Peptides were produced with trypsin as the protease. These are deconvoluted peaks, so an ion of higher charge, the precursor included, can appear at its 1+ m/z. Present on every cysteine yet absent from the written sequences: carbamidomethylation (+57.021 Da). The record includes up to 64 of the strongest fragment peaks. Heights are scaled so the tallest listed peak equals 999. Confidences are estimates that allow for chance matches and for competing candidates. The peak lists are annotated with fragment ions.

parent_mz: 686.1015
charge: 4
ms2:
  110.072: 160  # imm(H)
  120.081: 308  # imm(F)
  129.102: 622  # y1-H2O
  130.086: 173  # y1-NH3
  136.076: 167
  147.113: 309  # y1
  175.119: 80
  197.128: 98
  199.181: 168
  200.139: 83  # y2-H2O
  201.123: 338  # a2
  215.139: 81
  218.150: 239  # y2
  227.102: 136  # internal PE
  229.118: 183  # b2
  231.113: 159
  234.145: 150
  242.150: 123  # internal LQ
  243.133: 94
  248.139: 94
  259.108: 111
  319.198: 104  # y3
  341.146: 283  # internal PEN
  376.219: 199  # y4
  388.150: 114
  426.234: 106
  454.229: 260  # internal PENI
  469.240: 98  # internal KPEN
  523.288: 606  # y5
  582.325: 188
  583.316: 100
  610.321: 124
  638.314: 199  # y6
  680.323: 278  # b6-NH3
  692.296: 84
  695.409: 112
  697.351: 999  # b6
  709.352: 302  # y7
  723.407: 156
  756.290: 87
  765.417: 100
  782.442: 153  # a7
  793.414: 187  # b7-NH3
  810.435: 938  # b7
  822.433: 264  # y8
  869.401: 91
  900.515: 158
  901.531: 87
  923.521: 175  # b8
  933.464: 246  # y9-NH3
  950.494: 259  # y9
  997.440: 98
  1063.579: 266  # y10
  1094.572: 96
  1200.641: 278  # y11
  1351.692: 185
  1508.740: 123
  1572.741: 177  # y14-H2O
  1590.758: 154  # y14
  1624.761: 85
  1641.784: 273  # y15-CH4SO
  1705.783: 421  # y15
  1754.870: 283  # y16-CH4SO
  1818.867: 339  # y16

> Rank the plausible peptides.
DLKPENILLDENM[Oxidation]HLQIADFGTAK (99%)

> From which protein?
3-phosphoinositide-dependent protein kinase 1 (LOC118272397, A0A2H1X0M6, Spodoptera frugiperda), residues 238 to 261 (not unique: other genes encoding it, 1).

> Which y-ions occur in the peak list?
y1, y2, y3, y4, y5, y6, y7, y8, y9, y10, y11, y14, y15 and y16.

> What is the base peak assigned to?
The peak at m/z 697.351 is the ion b6, which here means the first 6 residues (DLKPEN), charge 1+.